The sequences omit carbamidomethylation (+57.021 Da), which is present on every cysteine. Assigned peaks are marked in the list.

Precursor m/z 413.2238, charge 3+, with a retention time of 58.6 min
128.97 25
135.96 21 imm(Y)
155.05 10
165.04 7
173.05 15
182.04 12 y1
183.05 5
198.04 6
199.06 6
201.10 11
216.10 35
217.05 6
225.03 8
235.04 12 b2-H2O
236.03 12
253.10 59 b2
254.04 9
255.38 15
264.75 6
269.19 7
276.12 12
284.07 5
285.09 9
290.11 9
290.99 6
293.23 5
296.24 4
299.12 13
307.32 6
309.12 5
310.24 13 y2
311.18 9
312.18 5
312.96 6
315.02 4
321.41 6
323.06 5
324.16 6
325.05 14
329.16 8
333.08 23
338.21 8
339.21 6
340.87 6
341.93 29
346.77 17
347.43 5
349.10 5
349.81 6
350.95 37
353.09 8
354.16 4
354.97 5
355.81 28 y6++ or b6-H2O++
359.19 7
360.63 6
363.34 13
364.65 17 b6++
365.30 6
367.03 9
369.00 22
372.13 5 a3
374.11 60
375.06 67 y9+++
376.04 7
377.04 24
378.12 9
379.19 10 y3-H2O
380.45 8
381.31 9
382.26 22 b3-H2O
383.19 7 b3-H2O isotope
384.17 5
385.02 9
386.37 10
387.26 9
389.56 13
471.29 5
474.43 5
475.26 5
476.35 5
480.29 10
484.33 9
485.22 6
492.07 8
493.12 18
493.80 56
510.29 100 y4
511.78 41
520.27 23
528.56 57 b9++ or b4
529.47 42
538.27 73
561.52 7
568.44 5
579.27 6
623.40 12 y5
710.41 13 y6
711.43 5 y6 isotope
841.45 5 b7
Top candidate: DHFKSLISKY - 99%
Chemical formula: C58H88N14O16 | Precursor error: -0.6 ppm | Stretches of unproven order: F3-K4

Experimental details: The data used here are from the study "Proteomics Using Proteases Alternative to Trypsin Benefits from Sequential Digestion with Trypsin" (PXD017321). Species of origin: Schizosaccharomyces pombe OY26. Sample conditions: strain: oy26; material: whole cell lysate; extract: in-gel digest with AspN. Enzyme used for proteolysis: Asp-N. The peptide ions were fragmented by CID; the mass spectrometer was LTQ Orbitrap Elite. MS2 resolution: low (0.5 m/z tolerance).